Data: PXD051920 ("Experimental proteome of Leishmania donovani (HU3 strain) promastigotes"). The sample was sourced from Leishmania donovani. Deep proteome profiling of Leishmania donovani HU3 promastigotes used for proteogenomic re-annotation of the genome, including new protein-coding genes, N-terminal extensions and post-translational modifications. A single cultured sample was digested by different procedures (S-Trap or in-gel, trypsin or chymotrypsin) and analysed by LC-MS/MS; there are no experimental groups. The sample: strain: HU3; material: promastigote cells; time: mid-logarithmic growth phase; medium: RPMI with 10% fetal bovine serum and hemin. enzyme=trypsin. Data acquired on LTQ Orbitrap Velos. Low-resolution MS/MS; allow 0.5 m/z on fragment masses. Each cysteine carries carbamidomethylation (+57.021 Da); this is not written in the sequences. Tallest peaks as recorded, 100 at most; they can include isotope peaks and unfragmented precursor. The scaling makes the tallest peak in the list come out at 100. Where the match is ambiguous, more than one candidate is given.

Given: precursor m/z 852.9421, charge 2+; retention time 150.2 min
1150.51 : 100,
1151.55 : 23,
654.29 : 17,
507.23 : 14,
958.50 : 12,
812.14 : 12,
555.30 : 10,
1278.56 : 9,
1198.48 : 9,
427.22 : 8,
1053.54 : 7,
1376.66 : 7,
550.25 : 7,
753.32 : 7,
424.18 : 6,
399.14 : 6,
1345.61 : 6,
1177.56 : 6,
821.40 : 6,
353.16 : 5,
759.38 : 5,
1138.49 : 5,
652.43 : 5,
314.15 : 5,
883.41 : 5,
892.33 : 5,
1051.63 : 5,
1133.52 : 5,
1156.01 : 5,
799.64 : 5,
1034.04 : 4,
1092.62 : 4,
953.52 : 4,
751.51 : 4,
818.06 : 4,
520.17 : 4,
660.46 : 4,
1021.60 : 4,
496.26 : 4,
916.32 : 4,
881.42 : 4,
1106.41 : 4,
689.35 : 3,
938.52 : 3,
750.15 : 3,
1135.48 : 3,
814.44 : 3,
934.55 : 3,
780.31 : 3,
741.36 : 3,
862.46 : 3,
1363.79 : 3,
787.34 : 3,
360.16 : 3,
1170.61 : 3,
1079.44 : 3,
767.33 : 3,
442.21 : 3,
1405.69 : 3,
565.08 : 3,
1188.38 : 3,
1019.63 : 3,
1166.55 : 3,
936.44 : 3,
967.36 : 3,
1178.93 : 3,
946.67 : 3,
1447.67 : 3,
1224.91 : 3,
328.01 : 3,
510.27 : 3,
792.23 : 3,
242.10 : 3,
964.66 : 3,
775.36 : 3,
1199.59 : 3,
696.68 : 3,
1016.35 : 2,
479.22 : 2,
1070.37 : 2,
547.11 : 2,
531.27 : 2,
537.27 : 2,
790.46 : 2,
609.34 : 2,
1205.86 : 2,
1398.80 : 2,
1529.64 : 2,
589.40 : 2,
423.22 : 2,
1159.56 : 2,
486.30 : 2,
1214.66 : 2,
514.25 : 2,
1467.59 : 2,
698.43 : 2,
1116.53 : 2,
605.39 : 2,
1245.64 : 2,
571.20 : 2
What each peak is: 360.16 (y(3)), 507.23 (y(4)), 654.29 (y(5)), 753.32 (y(6)), 938.52 (y(8)), 1053.54 (y(9)), 1150.51 (y(10)), 1278.56 (y(11)), 314.15 (b(3)), 427.22 (b(4)), 555.30 (b(5)), 652.43 (b(6)), 767.33 (b(7)), 881.42 (b(8)), 1051.63 (b(10)), 1198.48 (b(11)), 1345.61 (b(12)), 1133.52 (y(10)-NH3), 537.27 (b(5)-H2O), 399.14 (a(4)), 1170.61 (a(11)), 1151.55 (y(10) iso1), 1199.59 (b(11) iso1)
Leading candidate: AIELQPDNAVFFANR
Assignment confidence: 99%
Chemical formula: C77H117N21O23
Explained intensity: 49%
Taxon: Leishmania donovani
Neutral mass: 1703.870 Da
Order not shown by the fragments: A1-E3, A13-R15